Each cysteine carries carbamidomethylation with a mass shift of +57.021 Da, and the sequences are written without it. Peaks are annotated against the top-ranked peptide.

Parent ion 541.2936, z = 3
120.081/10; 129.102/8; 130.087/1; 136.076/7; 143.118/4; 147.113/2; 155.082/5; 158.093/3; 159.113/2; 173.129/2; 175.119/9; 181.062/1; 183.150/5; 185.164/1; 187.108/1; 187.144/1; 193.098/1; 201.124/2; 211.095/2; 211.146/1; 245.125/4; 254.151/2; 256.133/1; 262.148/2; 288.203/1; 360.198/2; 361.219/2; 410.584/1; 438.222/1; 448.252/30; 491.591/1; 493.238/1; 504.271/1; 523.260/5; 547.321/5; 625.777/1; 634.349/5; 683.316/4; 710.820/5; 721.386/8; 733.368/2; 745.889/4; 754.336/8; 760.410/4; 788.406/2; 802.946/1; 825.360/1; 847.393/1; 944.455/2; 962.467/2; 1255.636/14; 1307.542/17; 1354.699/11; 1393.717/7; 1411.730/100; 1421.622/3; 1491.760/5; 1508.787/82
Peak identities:
| m/z | ion |
|---|---|
| 120.081 | F immonium |
| 155.082 | internal-PG |
| 158.093 | y1-17 |
| 159.113 | internal-VS-28 |
| 175.119 | y1 |
| 183.150 | a2 |
| 187.108 | internal-VS |
| 211.146 | b2 |
| 245.125 | y2-17 |
| 254.151 | internal-PGV |
| 262.148 | y2 |
| 361.219 | y3 |
| 448.252 | y4 |
| 547.321 | y5 |
| 634.349 | y6 |
| 721.386 | y7 |
| 745.889 | y15-18^2 |
| 1255.636 | y12 |
| 1354.699 | y13 |
| 1393.717 | y14-18 |
| 1411.730 | y14 |
| 1491.760 | y15-17 |
| 1508.787 | y15 |
Ranking: {"LPGVSRSGFSSVSVSR": "99%"}
Modified residues: none | Molecular formula: C69H116N22O23 | Error: +0.4 ppm | Share of listed intensity explained: 76% | Backbone bonds with an ion: 11 of 15 | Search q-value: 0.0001 | From protein: Keratin, type II cytoskeletal 6A (KRT6A, P02538) | Position in protein: 25-40 | Organism: Homo sapiens | Order not fixed by the main ion series: S5-F9

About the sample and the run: organism=Verticillium dahliae JR2. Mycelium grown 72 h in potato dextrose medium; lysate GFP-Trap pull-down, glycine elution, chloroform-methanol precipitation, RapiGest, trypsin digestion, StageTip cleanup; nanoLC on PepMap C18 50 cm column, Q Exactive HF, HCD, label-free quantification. Protein cleavage by trypsin. The measurements were made on Q Exactive HF. These are deconvoluted peaks, so an ion of higher charge, the precursor included, can appear at its 1+ m/z.